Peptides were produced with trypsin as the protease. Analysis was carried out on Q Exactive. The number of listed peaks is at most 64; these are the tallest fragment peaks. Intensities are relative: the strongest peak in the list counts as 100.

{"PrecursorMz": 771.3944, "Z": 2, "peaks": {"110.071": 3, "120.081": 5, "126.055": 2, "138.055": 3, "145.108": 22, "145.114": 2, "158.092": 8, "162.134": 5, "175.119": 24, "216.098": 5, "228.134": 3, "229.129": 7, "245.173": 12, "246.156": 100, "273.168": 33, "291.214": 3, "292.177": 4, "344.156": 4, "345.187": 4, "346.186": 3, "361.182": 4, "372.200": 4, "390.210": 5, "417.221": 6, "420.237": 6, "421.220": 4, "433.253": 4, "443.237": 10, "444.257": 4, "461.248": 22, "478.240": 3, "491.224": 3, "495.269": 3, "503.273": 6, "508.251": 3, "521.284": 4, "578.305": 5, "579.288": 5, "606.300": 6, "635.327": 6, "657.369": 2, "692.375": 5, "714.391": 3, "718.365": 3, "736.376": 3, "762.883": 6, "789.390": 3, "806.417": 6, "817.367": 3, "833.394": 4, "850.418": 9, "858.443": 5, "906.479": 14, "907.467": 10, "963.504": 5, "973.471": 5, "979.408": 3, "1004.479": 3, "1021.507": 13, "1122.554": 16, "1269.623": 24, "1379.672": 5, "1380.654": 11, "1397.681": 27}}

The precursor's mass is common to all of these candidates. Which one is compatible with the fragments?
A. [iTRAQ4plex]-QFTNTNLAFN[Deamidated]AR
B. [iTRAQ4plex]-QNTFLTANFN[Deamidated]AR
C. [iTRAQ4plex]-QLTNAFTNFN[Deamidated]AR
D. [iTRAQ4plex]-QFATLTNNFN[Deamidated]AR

[iTRAQ4plex]-QFTNTNLAFN[Deamidated]AR, listed as A. b and y ions with a match: 18 for A, 8 for B, 7 for C and 9 for D.

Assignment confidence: 0.99
Annotation: y2+ (246.16) | b1+ (273.17) | y11+ (1269.62) | y1+ (175.12) | cleaved tag (145.11) | y10+ (1122.55) | y9+ (1021.51) | a1+ (245.17) | y8+ (907.47) | b6+ (850.42) | y1-NH3+ (158.09) | y2-NH3+ (229.13) | prec-NH3++ (762.88) | y7+ (806.42) | b4+ (635.33) | b2+ (420.24) | b3-H2O+ (503.27) | internal TN (216.10) | y5+ (579.29) | imm. F (120.08) | b7+ (963.50) | y6+ (692.38) | b6-NH3+ (833.39) | y3+ (361.18) | b3+ (521.28) | y3-NH3+ (344.16) | b5+ (736.38) | b5-H2O+ (718.37) | y9-NH3+ (1004.48) | y4+ (508.25) | y4-NH3+ (491.22) | y7-NH3+ (789.39) | internal NL (228.13)